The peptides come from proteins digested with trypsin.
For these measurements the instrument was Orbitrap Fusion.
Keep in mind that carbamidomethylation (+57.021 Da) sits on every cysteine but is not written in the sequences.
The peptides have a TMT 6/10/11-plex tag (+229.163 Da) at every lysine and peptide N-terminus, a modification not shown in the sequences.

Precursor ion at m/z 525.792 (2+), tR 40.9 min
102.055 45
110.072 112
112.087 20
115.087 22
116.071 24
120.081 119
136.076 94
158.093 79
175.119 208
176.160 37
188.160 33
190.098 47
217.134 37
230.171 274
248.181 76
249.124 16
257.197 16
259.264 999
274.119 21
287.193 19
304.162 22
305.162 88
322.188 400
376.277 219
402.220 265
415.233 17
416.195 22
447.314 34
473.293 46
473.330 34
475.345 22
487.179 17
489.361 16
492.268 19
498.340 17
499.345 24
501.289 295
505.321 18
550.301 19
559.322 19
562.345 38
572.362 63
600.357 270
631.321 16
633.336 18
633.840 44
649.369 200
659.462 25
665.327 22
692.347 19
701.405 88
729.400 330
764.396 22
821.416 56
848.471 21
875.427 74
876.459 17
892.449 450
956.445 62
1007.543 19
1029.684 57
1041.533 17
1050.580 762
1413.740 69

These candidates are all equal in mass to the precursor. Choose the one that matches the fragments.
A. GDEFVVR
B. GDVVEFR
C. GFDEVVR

B, which is GDVVEFR. Compare the matched b and y ions: 6 for A, 10 for B and 4 for C.

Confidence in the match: confident
What each peak is: [(175.12, "y1"), (322.19, "y2"), (550.30, "y4"), (649.37, "y5"), (764.40, "y6"), (287.19, "b1"), (402.22, "b2"), (501.29, "b3"), (600.36, "b4"), (729.40, "b5"), (158.09, "y1-17"), (305.16, "y2-17"), (473.29, "a3"), (572.36, "a4"), (701.41, "a5"), (1050.58, "precursor"), (102.06, "imm E"), (112.09, "imm R-17"), (120.08, "imm F"), (230.17, "whole tag")]